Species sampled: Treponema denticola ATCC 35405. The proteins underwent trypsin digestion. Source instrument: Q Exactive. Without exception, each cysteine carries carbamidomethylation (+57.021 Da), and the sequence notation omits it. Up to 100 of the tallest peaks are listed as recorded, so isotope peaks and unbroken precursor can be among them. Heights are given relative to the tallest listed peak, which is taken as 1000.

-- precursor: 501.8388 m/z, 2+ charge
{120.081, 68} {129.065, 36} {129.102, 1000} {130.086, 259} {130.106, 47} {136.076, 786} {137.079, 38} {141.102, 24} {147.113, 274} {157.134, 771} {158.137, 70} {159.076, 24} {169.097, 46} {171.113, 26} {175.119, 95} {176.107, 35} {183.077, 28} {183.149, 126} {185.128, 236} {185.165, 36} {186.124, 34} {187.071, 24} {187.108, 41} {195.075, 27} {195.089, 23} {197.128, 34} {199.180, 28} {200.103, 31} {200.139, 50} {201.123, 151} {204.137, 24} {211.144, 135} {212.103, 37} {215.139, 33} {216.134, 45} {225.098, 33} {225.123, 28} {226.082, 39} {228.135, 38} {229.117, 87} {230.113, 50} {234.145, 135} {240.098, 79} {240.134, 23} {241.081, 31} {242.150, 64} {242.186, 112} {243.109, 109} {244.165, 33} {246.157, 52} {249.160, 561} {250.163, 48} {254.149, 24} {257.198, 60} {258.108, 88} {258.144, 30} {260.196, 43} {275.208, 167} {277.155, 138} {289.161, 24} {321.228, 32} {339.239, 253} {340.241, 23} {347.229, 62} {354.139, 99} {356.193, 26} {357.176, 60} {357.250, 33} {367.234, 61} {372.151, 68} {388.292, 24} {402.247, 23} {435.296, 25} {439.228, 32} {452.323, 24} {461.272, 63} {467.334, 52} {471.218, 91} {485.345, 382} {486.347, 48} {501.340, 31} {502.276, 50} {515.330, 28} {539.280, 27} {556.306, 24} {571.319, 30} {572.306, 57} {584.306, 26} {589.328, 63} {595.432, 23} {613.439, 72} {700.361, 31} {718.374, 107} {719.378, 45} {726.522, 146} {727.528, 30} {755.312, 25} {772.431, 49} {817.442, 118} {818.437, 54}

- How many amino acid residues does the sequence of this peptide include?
  Its length is 8 residues.

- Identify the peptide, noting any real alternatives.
  YILKPIKK
Certainty: almost certain, 99%

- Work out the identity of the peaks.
  y1-H2O = 129.102, y1-NH3 = 130.086, y1-H2O 13C = 130.106, immonium Y = 136.076, immonium Y 13C = 137.079, y1 = 147.113, a2 = 249.160, a2 13C = 250.163, y2-H2O = 257.198, y2 = 275.208, b2 = 277.155, internal LKP = 339.239, internal LKP 13C = 340.241, y3 = 388.292, internal ILKP = 452.323, y4-H2O = 467.334, y4 = 485.345, y4 13C = 486.347, y5 = 613.439, y6 = 726.522, y6 13C = 727.528
Probable co-eluting peptide: AIVEQNISK/2 at m/z 501.29, with b2 = 185.128, y2 = 234.145, y3 = 347.229, y4 = 461.272, y5 = 589.328, y6 = 718.374, y7 = 817.442